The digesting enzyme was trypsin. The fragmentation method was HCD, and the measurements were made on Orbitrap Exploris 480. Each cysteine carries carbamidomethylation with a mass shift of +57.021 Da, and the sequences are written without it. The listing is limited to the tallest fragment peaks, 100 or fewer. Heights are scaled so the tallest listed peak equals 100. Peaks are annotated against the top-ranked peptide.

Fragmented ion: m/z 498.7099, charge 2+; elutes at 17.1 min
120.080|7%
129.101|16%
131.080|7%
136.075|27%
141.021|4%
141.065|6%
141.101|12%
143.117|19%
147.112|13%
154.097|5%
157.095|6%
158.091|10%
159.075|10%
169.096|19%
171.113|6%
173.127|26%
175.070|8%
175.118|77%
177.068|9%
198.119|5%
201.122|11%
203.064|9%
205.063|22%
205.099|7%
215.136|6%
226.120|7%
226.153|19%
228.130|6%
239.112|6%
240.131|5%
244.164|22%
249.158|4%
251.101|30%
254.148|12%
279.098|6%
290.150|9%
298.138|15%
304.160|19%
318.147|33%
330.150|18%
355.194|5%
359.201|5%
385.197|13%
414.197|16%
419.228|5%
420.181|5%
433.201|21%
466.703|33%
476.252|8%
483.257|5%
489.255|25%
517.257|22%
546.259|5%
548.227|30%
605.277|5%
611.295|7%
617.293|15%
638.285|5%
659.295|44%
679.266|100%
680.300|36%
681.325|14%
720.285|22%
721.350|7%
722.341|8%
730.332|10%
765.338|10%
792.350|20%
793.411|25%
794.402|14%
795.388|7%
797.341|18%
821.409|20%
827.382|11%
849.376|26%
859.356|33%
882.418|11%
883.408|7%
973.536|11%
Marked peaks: 175.118 (y1 +R), 304.160 (y2 +E), 433.201 (y3 +E), 548.227 (y4 +D), 679.266 (y5 +M), 792.350 (y6 +I), 849.376 (y7 +G), 205.063 (b2 +M(ox)G), 318.147 (b3 +I), 158.091 (y1-NH3), 141.065 (b2-CH4SO), 254.148 (b3-CH4SO), 177.068 (a2), 290.150 (a3)
Interpretation: M(ox)GIMDEER, 0.99
PTMs: oxidation on M1; Calculated mass: 995.4052 Da; Measured neutral mass: 995.405 Da; Order taken from the database: none